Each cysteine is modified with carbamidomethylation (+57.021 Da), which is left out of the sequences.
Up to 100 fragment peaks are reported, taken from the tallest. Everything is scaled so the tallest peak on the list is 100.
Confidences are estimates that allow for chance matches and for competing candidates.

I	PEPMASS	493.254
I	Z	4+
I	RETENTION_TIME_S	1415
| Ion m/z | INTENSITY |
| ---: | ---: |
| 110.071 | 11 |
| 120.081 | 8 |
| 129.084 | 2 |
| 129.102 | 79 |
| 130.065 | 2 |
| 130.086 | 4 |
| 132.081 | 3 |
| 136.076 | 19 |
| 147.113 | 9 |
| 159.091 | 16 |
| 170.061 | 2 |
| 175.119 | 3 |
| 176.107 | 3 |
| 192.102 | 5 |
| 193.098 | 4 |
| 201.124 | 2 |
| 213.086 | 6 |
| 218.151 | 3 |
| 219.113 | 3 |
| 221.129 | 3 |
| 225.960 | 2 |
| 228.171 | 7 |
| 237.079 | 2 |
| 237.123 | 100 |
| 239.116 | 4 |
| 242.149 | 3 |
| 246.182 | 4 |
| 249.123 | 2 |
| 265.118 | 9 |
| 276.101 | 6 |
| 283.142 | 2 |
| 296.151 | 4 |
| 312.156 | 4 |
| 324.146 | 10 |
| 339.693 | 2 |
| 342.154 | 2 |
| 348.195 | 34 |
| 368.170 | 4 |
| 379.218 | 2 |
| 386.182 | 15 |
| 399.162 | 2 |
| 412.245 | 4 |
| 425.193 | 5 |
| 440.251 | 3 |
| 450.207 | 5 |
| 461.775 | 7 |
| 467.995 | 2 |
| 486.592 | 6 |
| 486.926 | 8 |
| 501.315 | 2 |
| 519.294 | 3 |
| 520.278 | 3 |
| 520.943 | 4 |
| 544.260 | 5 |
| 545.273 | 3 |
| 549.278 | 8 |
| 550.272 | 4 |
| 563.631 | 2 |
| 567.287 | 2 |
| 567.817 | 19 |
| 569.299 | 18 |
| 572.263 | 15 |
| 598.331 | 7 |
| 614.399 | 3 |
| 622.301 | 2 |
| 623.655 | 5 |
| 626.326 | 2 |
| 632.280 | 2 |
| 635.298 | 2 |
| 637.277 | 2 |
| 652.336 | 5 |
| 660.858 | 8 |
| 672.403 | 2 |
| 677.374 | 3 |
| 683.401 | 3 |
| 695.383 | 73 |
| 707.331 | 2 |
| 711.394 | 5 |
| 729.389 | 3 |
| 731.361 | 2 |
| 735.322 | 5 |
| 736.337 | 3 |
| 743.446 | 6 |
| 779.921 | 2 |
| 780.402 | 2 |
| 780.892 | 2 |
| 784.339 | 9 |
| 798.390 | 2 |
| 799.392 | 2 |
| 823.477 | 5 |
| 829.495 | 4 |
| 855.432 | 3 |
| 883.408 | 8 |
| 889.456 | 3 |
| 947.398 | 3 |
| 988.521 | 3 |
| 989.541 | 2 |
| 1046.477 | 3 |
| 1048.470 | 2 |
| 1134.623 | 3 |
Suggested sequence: TYFTHWPDVKPGSAHVK (99%)
Calculated mass: 1968.9846 Da | Backbone bonds with an ion: 13 of 16 | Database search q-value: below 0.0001 | Protein match: Hemoglobin subunit alpha-1 (F2P81_022087, A0A2U9CLD1) | Protein's organism: Scophthalmus maximus | Residues whose order the peaks leave open: G12-H15
Fragment annotation: immonium H (110.071) | immonium F (120.081) | y1-H2O+ (129.102) | y1-NH3+ (130.086) | immonium Y (136.076) | y1+ (147.113) | immonium W (159.091) | PD internal (213.086) | FT-CO internal (221.129) | y2-H2O+ (228.171) | a2+ (237.123) | TH internal (239.116) | y2+ (246.182) | FT internal (249.123) | b2+ (265.118) | HW-CO internal (296.151) | PDV internal (312.156) | HW internal (324.146) | y7++ (348.195) | FTH-H2O internal (368.170) | FTH internal (386.182) | y8++ (412.245) | THW internal (425.193) | PDVK internal (440.251) | PGSAH internal (450.207) | y9++ (461.775) | y16++++ (467.995) | y13+++ (486.592) | y13+++ iso1 (486.926) | y10++ (519.294) | y14+++ (520.278) | PGSAHV internal (549.278) | y11++ (567.817) | y15+++ (569.299) | FTHW internal (572.263) | y6+ (598.331) | y16+++ (623.655) | b5-H2O+ (632.280) | y12-NH3++ (652.336) | y12++ (660.858) | y7-H2O+ (677.374) | y7+ (695.383) | y13++ (729.389) | y14++ (779.921) | y8+ (823.477) | b8+ (1048.470) | y11+ (1134.623)

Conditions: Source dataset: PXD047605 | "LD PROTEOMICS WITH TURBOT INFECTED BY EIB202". Sample origin: Scophthalmus maximus. Liver homogenised in sucrose buffer, lipid droplets purified by ultracentrifugation and washing, proteins extracted; 4D label-free LC-MS/MS on Q Exactive HF. Conditions of this sample: material: liver lipid droplets; time: 48 hours post-injection; treatment: PBS injection (control). Peptides were produced with trypsin as the protease. Fragmentation: HCD; instrument: Q Exactive HF.